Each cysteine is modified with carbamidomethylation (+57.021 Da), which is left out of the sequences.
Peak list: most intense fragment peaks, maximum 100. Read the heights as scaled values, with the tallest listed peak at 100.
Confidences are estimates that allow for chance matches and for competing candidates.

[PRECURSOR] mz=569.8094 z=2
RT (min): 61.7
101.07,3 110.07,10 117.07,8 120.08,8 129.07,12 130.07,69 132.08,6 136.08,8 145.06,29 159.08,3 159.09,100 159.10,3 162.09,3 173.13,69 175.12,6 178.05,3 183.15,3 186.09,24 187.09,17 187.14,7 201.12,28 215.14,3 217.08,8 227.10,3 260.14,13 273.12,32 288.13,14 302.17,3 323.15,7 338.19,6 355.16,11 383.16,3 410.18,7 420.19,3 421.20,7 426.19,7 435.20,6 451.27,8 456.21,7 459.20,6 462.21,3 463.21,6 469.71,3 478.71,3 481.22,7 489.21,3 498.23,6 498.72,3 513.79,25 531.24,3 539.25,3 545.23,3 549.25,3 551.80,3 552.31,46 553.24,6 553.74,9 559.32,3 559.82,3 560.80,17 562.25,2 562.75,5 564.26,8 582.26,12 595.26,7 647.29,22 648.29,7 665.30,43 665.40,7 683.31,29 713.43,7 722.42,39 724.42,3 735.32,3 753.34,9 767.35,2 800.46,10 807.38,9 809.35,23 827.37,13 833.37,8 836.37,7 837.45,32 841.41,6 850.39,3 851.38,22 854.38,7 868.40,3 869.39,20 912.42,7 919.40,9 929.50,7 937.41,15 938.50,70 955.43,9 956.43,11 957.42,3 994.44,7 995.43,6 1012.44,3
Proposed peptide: ISTEHDPVLK - tentative
Neutral mass: 1137.604 Da
Marked peaks:
110.07  imm. H
173.13  a2
201.12  b2
302.17  b3
560.80  parent-H2O²⁺
665.30  b6-H2O
683.31  b6
837.45  y7
938.50  y8

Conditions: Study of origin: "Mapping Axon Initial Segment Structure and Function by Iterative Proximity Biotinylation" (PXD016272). The sample was obtained from Rattus norvegicus. Experimental condition: strain: Sprague-Dawley; material: primary hippocampal neurons; extract: streptavidin pull-down of biotinylated proteins. Peptides were generated by digestion with trypsin. Fragmented by HCD.